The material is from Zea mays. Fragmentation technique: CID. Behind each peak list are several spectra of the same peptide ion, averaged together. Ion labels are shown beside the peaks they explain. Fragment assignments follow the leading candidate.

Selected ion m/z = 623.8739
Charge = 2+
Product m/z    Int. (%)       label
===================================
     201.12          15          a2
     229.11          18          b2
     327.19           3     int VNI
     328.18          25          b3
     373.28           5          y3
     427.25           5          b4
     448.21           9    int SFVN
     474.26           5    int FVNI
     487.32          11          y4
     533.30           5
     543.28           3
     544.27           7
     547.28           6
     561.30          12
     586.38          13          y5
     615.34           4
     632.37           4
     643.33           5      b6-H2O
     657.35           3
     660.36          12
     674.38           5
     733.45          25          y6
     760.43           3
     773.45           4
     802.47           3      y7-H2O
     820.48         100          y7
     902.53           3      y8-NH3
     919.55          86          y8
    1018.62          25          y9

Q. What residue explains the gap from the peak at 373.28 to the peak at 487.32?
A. The distance between the peaks is 114.04, which fits the residue mass of asparagine (N), 114.04.

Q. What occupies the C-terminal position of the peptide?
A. It is lysine (K).

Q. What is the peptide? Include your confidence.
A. DLVVSFVNILK (almost certain)

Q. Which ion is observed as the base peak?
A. m/z 820.48 = y7; the last 7 residues (SFVNILK), charge 1+.